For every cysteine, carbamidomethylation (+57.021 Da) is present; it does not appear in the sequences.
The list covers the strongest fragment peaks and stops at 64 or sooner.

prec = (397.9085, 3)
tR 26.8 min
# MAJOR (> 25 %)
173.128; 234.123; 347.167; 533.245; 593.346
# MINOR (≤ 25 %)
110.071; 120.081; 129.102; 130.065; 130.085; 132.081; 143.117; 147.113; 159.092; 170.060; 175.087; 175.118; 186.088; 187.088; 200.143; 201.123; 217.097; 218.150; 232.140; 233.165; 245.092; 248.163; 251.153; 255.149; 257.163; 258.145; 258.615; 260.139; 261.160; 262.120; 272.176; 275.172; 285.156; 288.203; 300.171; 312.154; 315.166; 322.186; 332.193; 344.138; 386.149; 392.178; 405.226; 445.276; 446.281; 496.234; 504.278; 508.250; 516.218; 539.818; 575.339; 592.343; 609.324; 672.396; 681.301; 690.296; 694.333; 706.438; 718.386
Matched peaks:
ion	m/z
y1 +K	147.113
y2 +T	248.163
y5 +DVI	575.339
y6 +P	672.396
y7^2+ +H	405.226
y10^2+ +GVL	539.818
y1-H2O	129.102
y1-NH3	130.085
a2	143.117
immonium H	110.071
Sequence: LGVLHPDVITK
Estimated probability: 90%
Mods: none | Mass error: +1.1 ppm | Explained intensity: 9% | Source protein: Phenylalanine--tRNA ligase beta subunit (FARSB, A0AAA9SPL5) | Taxon: Bos taurus | Residues the ladder does not order: G2-L4, D7-I9

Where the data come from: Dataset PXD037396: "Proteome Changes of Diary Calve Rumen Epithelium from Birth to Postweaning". The sample was sourced from Bos taurus. Experimental condition: strain: Holstein; material: rumen epithelium. Proteins were proteolysed with trypsin. Instrument: Q Exactive HF (fragmentation by HCD).